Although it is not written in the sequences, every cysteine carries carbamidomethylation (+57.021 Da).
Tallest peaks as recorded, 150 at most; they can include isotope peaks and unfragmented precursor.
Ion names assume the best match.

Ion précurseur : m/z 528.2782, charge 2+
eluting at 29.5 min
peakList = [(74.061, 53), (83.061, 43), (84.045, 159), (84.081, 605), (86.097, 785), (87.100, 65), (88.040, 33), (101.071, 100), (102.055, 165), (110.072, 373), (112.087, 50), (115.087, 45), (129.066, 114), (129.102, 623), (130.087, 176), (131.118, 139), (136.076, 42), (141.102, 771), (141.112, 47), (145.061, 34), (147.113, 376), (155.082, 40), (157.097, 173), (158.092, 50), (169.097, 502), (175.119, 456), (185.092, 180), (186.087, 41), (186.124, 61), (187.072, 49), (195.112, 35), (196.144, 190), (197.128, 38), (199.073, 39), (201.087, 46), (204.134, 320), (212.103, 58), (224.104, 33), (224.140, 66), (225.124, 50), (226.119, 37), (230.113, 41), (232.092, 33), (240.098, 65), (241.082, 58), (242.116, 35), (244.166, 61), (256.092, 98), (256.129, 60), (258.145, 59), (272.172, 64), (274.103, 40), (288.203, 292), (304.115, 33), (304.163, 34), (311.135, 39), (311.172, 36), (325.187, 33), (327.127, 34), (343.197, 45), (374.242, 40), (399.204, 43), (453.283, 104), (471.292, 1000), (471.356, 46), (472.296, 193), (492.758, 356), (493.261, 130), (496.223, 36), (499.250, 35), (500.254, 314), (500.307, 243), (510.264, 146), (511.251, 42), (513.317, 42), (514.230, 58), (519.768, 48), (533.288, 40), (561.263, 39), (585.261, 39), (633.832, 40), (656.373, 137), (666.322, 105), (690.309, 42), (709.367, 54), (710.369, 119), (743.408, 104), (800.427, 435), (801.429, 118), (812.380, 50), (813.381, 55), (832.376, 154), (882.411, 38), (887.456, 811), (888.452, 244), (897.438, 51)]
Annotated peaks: 147.113 y1 +K, 204.134 y2 +G, 374.242 y4 +GL, 471.292 y5 +P, 656.373 y7 +GQ, 743.408 y8 +S, 800.427 y9 +G, 887.456 y10 +S, 492.758 y11++ +P, 169.097 b2 +AP, 256.129 b3 +S, 585.261 b7, 129.102 y1-H2O, 130.087 y1-NH3, 186.124 y2-H2O, 141.102 a2, 519.768 precursor-NH3++, 145.061 SG internal, 155.082 PG internal, 157.097 PS-CO internal, 158.092 GQ-CO internal, 185.092 PS internal, 186.087 GQ internal, 224.104 PSG-H2O internal, 226.119 QP internal, 232.092 SGS internal, 242.116 PSG internal, 325.187 PGLG internal, 84.045 immonium Q-NH3, 84.081 immonium K-NH3, 86.097 immonium L/I, 101.071 immonium Q, 87.100 immonium L/I isotope, 472.296 y5 isotope, 493.261 y11++ isotope, 801.429 y9 isotope, 888.452 y10 isotope
Ranked matches:
#1 APSGSGQPGLGK (0.99)
Chemical formula: C44H74N14O16
Monoisotopic mass: 1054.5407 Da
Organism: Mus musculus
Residues whose order the peaks leave open: G6-Q7, G9-L10

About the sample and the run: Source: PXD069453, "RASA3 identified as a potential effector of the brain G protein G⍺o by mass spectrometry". Organism(s): Mus musculus. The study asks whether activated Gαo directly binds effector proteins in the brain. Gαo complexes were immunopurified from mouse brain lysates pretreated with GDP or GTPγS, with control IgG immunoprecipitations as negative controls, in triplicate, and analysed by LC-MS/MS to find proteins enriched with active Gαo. Protease for the digest: trypsin. Acquired on Q Exactive Plus.